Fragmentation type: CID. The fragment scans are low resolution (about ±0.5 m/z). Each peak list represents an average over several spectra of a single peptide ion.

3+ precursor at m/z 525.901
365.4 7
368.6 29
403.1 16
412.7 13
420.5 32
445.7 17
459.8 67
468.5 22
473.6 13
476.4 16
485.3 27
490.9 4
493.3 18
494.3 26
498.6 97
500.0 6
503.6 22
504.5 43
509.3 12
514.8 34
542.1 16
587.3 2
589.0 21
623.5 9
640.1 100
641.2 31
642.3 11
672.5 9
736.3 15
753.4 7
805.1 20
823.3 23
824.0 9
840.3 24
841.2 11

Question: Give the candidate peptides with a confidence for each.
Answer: M(+15.99)QEALM(+15.99)SLM(+15.99)QM(+15.99)AK
Confidence: 99%

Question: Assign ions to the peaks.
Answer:
640.1	y5
459.8	b8-H2O 2+
420.5	y7 2+
641.2	y5 isotope
494.3	y8 2+
840.3	y7
823.3	b7
493.3	y4
403.1	b7-H2O 2+
736.3	b6
841.2	y7 isotope
753.4	y6
365.4	y3

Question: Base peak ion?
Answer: Ion y5 is the peak at m/z 640.1: the last 5 residues (MQMAK), charge 1+.

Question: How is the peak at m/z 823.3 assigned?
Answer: The ion b7 accounts for m/z 823.3: the first 7 residues (MQEALMS), charge 1+.

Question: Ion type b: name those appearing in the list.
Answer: b6 and b7.